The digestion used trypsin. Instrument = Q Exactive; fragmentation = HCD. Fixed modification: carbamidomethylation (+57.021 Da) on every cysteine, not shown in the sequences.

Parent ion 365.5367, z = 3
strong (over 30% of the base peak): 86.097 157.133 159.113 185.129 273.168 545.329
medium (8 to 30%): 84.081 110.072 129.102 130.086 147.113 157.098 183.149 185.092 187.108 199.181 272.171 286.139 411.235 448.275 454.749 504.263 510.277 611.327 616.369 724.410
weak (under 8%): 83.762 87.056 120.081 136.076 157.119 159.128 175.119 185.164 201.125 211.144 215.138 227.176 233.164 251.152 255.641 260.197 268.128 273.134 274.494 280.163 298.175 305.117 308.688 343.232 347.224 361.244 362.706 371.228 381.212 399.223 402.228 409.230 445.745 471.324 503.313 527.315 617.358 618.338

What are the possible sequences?
SVSPLTTHPR - 99%

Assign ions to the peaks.
| m/z | ion |
|---|---|
| 175.119 | y1 |
| 272.171 | y2 |
| 409.230 | y3 |
| 510.277 | y4 |
| 255.641 | y4++ |
| 611.327 | y5 |
| 724.410 | y6 |
| 362.706 | y6++ |
| 411.235 | y7++ |
| 274.494 | y7+++ |
| 454.749 | y8++ |
| 187.108 | b2 |
| 402.228 | y7-H2O++ |
| 445.745 | y8-H2O++ |
| 159.113 | a2 |
| 280.163 | internal-SPL-H2O |
| 298.175 | internal-SPL |
| 399.223 | internal-SPLT |
| 86.097 | imm. L/I |
| 110.072 | imm. H |